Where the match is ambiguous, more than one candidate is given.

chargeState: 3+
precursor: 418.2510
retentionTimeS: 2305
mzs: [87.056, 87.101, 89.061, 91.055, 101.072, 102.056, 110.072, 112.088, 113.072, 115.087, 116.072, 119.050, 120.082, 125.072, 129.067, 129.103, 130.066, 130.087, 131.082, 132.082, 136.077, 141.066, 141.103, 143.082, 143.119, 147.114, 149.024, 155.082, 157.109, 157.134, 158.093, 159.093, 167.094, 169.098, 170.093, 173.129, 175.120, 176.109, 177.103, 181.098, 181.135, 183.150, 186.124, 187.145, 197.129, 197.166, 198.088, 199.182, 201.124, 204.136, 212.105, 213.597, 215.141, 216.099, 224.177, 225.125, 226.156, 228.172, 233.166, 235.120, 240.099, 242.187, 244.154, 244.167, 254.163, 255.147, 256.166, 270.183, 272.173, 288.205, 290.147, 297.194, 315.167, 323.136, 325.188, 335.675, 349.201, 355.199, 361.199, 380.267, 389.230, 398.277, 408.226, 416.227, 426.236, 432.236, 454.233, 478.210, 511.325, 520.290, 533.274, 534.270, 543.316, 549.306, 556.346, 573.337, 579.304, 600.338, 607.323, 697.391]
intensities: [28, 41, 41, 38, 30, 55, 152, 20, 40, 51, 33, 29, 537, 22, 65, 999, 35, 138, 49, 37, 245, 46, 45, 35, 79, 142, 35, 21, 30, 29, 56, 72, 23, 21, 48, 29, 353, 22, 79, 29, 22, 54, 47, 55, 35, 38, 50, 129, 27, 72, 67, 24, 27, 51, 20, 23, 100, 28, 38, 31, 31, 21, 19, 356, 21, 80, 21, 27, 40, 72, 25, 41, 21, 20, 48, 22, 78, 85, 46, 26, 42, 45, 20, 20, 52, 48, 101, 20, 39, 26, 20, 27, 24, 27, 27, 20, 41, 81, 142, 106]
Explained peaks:
| m/z | ion |
|---|---|
| 102.056 | imm(E) |
| 129.103 | y1-18 |
| 130.087 | y1-17 |
| 131.082 | a1 |
| 147.114 | y1 |
| 198.088 | b2-18 |
| 216.099 | b2 |
| 226.156 | y2-18 |
| 244.167 | y2 |
| 315.167 | b3 |
| 349.201 | y7^2 |
| 355.199 | y3-18 |
| 426.236 | b4-17 |
| 543.316 | y5 |
| 556.346 | b5 |
| 600.338 | y6 |
| 697.391 | y7 |
Putative peptide: (cam)-TGVKLPGGLEPK (confidence 0.75); or something unlisted (confidence 0.25)
Precursor neutral mass: 1251.731 Da

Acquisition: Sampled organism(s): Homo sapiens. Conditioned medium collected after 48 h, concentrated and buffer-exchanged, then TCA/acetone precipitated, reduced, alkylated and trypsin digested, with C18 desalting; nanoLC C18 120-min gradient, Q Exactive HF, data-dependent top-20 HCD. Sample details: strain: MDA-MB-231; material: conditioned medium (secretome); health: breast cancer; time: 48 h conditioning. Peptides were produced with trypsin as the protease. Instrument: Q Exactive HF.